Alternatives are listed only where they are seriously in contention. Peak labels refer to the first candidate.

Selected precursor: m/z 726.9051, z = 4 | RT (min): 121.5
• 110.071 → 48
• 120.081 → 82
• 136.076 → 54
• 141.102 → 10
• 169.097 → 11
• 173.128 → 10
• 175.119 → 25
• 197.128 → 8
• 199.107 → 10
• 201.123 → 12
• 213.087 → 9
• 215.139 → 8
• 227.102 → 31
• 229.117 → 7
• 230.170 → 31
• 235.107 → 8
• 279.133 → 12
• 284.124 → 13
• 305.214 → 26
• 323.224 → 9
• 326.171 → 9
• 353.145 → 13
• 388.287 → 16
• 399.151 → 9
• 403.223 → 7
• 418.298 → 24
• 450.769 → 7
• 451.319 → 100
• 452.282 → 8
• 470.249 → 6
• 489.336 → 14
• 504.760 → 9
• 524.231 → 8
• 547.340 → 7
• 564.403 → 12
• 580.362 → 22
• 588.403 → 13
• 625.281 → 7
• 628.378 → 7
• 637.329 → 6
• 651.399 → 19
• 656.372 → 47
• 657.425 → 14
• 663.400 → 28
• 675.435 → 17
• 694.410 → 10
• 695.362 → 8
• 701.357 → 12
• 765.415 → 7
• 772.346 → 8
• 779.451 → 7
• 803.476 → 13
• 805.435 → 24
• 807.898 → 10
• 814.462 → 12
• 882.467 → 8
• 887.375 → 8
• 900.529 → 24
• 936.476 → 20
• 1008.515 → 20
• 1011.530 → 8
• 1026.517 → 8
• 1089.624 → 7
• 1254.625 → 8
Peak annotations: y1 (451.319), y2 (564.403), y7 (1089.624), b5 (805.435), b6 (936.476), cleaved tag (305.214)
Top candidate: (+304.21)-TNLDGMITVQLPEVPANENIK(+304.21) (confidence 90%)
Mods: a TMTpro tag on the N-terminus and a TMTpro tag on K21; Chemical formula: C115[13C]14H216N28[15N]4O40S; Calculated monoisotopic mass: 2903.5923 Da; Error: -0.4 ppm; Bond coverage: 5 of 20; Observed mass: 2903.591 Da
Probable co-eluting peptide: (+304.21)-FGFPEGSVELYAEK(+304.21), 3+, precursor 727.73. Ions: y2 (580.362), y3 (651.399), b3 (656.372), y4 (814.462), b5 (882.467), b7 (1026.517), b9 (1254.625)

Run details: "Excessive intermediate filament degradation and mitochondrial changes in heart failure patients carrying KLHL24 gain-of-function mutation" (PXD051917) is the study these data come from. Organism of origin: Homo sapiens. The enzyme used for digestion was trypsin. Fragment spectra were generated by HCD and measured on Orbitrap Exploris 480.